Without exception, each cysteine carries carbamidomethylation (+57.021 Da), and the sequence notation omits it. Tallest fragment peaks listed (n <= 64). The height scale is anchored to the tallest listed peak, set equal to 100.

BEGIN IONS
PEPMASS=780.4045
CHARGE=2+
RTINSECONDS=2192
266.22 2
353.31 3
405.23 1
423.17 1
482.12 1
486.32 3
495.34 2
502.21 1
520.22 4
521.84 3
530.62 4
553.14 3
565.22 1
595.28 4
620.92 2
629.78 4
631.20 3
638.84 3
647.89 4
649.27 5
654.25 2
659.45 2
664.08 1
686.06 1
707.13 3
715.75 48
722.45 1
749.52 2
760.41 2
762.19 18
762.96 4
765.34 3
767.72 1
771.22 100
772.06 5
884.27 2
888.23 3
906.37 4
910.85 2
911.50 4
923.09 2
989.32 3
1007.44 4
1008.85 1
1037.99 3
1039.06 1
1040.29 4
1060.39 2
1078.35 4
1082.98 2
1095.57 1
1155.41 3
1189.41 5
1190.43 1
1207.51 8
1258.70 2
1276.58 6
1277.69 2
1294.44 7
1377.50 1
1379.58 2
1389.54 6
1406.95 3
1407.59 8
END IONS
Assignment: ELR(+6)DEEQTAESIK(+6) [99%]
PTMs: a heavy SILAC label on R3 and a heavy SILAC label on K13
Elemental formula: C51[13C]12H106N18O27
Theoretical neutral mass: 1558.7877 Da
Mass error: +4.3 ppm
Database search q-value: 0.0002
Protein: DNA replication licensing factor MCM6 (Mcm6, P97311)
Protein's organism: Mus musculus
Residues the ladder does not order: L2-R3, E6-Q7
Peak labels: 353.31 y3, 553.14 y5, 654.25 y6, 911.50 y8, 1155.41 y10, 715.75 y12++, 405.23 b3, 520.22 b4, 649.27 b5, 906.37 b7, 1007.44 b8, 1078.35 b9, 1207.51 b10, 1294.44 b11, 1407.59 b12, 765.34 y7-NH3, 631.20 b5-H2O, 989.32 b8-H2O, 1189.41 b10-H2O, 1276.58 b11-H2O, 1389.54 b12-H2O, 1379.58 a12, 771.22 p-H2O++, 1277.69 b11-H2O 13C

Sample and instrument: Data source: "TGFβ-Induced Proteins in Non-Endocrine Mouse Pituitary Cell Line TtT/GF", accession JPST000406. Organism: Mus musculus. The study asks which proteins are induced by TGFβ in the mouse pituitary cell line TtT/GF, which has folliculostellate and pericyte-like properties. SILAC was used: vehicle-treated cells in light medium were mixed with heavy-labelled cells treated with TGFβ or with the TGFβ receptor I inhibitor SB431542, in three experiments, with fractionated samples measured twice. Sample conditions: strain: TtT/GF; material: cultured cells; silac mix: vehicle (light) and SB431542 TGFβ receptor I inhibitor (heavy); fraction: fraction 2. Proteolysis was carried out with trypsin. Spectra from LTQ Orbitrap. Fragment masses are of low resolution, good to about 0.5 m/z.